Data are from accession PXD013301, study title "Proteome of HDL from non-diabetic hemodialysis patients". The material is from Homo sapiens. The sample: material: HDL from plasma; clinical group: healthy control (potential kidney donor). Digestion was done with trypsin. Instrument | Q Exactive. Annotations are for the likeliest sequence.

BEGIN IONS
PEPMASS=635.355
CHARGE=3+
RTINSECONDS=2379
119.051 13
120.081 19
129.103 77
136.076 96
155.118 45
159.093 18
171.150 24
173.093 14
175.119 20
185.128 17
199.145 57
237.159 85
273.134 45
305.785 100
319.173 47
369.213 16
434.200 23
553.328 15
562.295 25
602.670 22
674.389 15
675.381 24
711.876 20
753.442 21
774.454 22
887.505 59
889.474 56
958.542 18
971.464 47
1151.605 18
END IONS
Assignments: 175.119 [y1+ +R]; 319.173 [y3+ +SG]; 434.200 [y4+ +D]; 562.295 [y5+ +K]; 675.381 [y6+ +L]; 774.454 [y7+ +V]; 889.474 [y8+ +D]; 1151.605 [y10+ +YV]; 711.876 [y13++ +ATV]; 369.213 [b3+ +[+26.0157]-VKD]; 553.328 [b5+ +LA]; 753.442 [b7+ +TV]; 273.134 [y5-NH3++]; 237.159 [b2-NH3+]; 173.093 [int AT]; 185.128 [int LA]; 136.076 [Y immonium]
ID: [+26.0157]-VKDLATVYVDVLKDSGR
Chance of being right: 90%
Theoretical neutral mass: 1903.0415 Da | Share of listed intensity explained: 52% | Backbone bonds with an ion: 11 of 16